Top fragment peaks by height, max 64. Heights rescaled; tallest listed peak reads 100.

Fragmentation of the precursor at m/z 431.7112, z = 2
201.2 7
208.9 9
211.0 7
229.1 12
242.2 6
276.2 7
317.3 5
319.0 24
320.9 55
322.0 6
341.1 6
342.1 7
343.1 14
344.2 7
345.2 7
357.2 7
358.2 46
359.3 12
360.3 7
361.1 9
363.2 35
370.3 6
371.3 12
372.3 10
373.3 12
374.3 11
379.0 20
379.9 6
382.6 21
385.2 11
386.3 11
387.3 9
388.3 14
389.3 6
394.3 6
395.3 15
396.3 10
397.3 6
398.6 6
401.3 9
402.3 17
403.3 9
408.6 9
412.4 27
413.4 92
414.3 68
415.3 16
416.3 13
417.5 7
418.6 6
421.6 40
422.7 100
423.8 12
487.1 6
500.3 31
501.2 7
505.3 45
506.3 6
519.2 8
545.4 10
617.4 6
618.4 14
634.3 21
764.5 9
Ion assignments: prec-H2O++ = 422.7, b3 = 358.2, y5 = 505.3, y3 = 363.2, b5 = 500.3, y6 = 634.3, b3 13C = 359.3, b2 = 229.1, b5 13C = 501.2, y3-H2O = 345.2, a2 = 201.2, y2 = 276.2, y6-NH3 = 617.4, y5 13C = 506.3
Best hit: (+27.99)-SLEAASEK
Reliability: 0.80
Could also be: S(+27.99)LEAASEK [0.05]; another sequence or form [0.15]
These differ only in where the modification sits.
Neutral mass: 861.408 Da

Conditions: organism=Homo sapiens. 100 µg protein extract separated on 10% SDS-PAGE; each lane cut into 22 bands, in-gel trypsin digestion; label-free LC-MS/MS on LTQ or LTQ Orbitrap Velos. Proteins were subjected to digestion with trypsin. Fragmentation used: CID. Fragments were measured at unit resolution, so match them within 0.5 m/z.